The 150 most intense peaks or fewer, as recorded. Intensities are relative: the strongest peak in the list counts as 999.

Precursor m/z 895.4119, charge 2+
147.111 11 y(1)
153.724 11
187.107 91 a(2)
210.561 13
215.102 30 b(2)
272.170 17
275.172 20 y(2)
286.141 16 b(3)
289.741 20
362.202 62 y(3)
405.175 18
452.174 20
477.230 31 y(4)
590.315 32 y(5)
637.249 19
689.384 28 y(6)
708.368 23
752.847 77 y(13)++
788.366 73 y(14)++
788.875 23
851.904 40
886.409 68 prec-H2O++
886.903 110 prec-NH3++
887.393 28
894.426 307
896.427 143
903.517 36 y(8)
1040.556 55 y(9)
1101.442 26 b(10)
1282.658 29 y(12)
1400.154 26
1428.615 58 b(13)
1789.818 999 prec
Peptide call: DVAC(cys)GANHTLVLDSQK (90%)
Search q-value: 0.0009
From protein: Protein RCC2 (RCC2, Q9P258)
Protein positions: 334-349
Protein's organism: Homo sapiens
Order not shown by the fragments: D1-V2, G5-N7, T9-L10

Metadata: Sample from Homo sapiens. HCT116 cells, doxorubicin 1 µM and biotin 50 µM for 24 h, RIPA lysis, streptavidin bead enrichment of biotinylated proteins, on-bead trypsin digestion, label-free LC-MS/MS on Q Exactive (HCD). Sample details: strain: HCT116; material: cells; treatment: doxorubicin and biotin; dose: doxorubicin 1 µM; biotin 50 µM; time: 24 h; medium: McCoy's 5A with dialyzed FBS; extract: streptavidin enrichment of biotinylated proteins. Digested with trypsin. Instrument for these spectra: Q Exactive. The software merged each recognised isotope cluster into one peak at charge 1.